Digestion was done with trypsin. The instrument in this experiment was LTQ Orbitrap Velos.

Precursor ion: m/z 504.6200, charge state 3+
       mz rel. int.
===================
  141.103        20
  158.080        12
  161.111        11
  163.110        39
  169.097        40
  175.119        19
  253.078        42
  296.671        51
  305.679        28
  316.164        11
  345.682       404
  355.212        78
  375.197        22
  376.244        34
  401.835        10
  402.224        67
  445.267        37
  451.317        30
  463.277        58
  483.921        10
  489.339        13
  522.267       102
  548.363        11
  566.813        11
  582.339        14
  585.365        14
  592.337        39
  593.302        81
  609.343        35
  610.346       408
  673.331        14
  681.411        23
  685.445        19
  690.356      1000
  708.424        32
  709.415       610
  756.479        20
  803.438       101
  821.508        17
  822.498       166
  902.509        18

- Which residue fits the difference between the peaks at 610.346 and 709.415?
  The difference is 99.069, which corresponds to valine (V), residue mass 99.068.

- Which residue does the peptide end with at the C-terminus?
  Arginine (R)

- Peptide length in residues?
  It contains 11 residues.

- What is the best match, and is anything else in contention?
  (itraq8)-ASFVLPAFAQ(deam)R
Probability: 98%

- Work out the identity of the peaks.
  175.119 (y(1)); 375.197 (y(3)); 522.267 (y(4)); 593.302 (y(5)); 690.356 (y(6)); 345.682 (y(6)(2+)); 803.438 (y(7)); 402.224 (y(7)(2+)); 902.509 (y(8)); 376.244 (b(1)); 463.277 (b(2)); 610.346 (b(3)); 709.415 (b(4)); 822.498 (b(5)); 673.331 (y(6)-NH3); 445.267 (b(2)-H2O); 592.337 (b(3)-H2O); 141.103 (int. PA-CO); 169.097 (int. PA); 316.164 (int. PAF)